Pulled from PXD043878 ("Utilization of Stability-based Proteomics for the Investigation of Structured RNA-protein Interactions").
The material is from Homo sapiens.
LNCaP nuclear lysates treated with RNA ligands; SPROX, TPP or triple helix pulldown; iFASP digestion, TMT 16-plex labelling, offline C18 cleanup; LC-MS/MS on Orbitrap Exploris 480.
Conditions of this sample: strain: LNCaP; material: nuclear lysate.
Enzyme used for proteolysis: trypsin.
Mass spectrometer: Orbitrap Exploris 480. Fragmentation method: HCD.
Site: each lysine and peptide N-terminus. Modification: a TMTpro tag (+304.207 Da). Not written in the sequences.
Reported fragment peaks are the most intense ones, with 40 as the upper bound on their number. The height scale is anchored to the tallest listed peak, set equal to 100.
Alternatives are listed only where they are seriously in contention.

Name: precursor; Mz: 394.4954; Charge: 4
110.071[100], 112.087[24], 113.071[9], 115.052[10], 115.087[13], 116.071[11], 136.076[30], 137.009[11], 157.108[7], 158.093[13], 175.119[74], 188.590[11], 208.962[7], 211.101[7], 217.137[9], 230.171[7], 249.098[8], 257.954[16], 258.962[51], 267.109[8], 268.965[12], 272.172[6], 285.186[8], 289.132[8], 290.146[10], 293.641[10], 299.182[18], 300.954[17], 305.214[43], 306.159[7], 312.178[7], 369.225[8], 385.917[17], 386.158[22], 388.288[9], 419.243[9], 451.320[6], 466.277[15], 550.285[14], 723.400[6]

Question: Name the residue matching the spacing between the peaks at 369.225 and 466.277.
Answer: The observed gap, 97.052, agrees with the residue mass of proline (P), 97.053.

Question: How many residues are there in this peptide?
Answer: 8 residues.

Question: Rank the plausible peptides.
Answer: KDRTPPPR - 0.99

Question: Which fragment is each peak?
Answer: 175.12 is y1; 272.17 is y2; 369.23 is y3; 466.28 is y4; 157.11 is y1-H2O; 158.09 is y1-NH3; 112.09 is immonium R-NH3; 305.21 is tag ion

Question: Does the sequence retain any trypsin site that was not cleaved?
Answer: 2 found, after K1 and R3.

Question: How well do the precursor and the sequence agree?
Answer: Theory gives m/z 394.4960; the error is then -1.6 ppm.

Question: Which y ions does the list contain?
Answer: y1, y2, y3 and y4.